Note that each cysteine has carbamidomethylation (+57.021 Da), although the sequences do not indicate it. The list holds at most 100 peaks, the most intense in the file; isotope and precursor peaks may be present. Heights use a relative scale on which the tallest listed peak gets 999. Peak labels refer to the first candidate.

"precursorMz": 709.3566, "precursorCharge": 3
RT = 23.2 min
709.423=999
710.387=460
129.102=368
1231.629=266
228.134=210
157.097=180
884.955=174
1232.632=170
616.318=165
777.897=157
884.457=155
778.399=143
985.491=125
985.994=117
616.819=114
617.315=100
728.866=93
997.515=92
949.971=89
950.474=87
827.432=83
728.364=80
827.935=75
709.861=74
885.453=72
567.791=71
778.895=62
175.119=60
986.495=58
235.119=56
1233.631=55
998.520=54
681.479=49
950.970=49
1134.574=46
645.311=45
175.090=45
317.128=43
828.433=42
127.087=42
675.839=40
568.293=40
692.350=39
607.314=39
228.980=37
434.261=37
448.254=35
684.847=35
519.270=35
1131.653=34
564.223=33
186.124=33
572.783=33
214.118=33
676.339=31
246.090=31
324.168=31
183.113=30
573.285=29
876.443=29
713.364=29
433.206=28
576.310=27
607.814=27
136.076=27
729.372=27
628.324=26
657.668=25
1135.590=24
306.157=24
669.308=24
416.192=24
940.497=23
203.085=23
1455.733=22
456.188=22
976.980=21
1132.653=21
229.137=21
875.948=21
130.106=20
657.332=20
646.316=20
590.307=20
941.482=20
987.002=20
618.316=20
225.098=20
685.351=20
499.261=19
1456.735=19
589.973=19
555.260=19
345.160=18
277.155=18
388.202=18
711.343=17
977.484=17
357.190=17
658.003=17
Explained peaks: y1 175.119 | y4 448.254 | y5 576.310 | y6 713.364 | y6++ 357.190 | y9 940.497 | y10 997.515 | y10++ 499.261 | y11 1134.574 | y11++ 567.791 | y12 1231.629 | y12++ 616.318 | y13++ 684.847 | y14++ 728.364 | y15++ 777.897 | y16++ 827.432 | y17++ 884.457 | y18++ 949.971 | y19++ 985.491 | y19+++ 657.332 | b2 157.097 | b3 228.134 | y12-H2O++ 607.314 | y13-H2O++ 675.839 | y17-NH3++ 875.948 | y19-NH3++ 976.980 | b5-NH3 456.188 | b6-NH3 555.260 | a2 129.102 | internal AM-CO 175.090 | internal NV-CO 186.124 | internal AM 203.085 | internal NV 214.118 | internal SH 225.098 | internal HP 235.119 | internal MN 246.090 | internal VSH-H2O 306.157 | internal AMN 317.128 | internal VSH 324.168 | internal MNV 345.160 | internal PHGGGL 519.270 | a2 M+1 130.106 | b3 M+1 229.137 | y11++ M+1 568.293 | y12-H2O++ M+1 607.814 | y12++ M+1 616.819 | y12++ M+2 617.315 | y19+++ M+1 657.668 | y19+++ M+2 658.003 | y13-H2O++ M+1 676.339 | y13++ M+1 685.351 | y14++ M+1 728.866 | y14++ M+2 729.372 | y15++ M+1 778.399 | y15++ M+2 778.895 | y16++ M+1 827.935 | y16++ M+2 828.433 | y17-NH3++ M+1 876.443 | y17++ M+1 884.955 | y17++ M+2 885.453 | y18++ M+1 950.474 | y18++ M+2 950.970 | y19-NH3++ M+1 977.484 | y19++ M+1 985.994 | y19++ M+2 986.495 | y19++ M+3 987.002 | y10 M+1 998.520 | y12 M+1 1232.632 | y12 M+2 1233.631
Match: GVAMNVVSHPHGGGLHQSVSR
How sure: highly likely, 90%
PTMs: none | Chemical formula: C89H144N32O27S | Monoisotopic mass: 2125.0599 Da | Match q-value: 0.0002 | Order not fixed by the main ion series: G1-V2, G13-L15, S18-S20

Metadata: Recorded for this sample: organism: Metallosphaera javensis and Candidatus Micrarchaeota ARM-1; material: whole cells; treatment: co-culture with symbiont ARM-1. Digestion enzyme: trypsin. Instrument used: Orbitrap Exploris 480. Fragmentation used: HCD.